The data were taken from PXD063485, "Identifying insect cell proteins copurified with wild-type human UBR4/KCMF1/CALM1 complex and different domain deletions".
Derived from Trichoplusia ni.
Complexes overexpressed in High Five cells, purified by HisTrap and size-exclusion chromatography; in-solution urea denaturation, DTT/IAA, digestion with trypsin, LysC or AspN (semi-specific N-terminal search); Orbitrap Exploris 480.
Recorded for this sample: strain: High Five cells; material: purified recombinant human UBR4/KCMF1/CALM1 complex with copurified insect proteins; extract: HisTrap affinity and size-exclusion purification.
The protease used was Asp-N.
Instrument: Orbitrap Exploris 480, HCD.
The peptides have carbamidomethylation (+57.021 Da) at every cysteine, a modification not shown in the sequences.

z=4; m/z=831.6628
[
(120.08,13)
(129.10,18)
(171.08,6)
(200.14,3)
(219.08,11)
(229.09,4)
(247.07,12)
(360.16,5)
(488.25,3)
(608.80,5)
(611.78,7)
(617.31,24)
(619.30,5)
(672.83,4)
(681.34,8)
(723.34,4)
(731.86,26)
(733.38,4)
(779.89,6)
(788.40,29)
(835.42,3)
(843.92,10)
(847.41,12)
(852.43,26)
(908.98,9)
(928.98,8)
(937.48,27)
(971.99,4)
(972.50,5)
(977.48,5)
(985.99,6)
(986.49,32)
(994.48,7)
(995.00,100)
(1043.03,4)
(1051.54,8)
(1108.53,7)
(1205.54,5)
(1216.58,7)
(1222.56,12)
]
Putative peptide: DMLKMLDFNNIN[Deamidated]GLQLTQPATQGGYGGRRN [0.99]
Elemental formula: C141H227N43O46S2 | Calculated monoisotopic mass: 3322.6187 Da | Mass error: +1.0 ppm | Intensity explained: 89% | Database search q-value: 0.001 | Protein: Small ribosomal subunit protein eS17 (LOC113506555, A0A7E5WY31) | Position in protein: 104-133 | Taxon: Trichoplusia ni | Order taken from the database: D1-M2, L6-D7, P19-N30
Peak assignments: imm(F) 120.08, a2 219.08, int(NN) 229.09, b2 247.07, b3 360.16, b4 488.25, y12-NH3^2 608.80, b10^2 611.78, y12^2 617.31, b5 619.30, y13-NH3^2 672.83, y13^2 681.34, y14-NH3^2 723.34, y14^2 731.86, y15-NH3^2 779.89, y15^2 788.40, y16-NH3^2 843.92, b7 847.41, y16^2 852.43, y17^2 908.98, y18-NH3^2 928.98, y18^2 937.48, y19-H2O^2 985.99, y19-NH3^2 986.49, b8 994.48, y19^2 995.00, y20-NH3^2 1043.03, y20^2 1051.54, b10-NH3 1205.54, y12-NH3 1216.58, b10 1222.56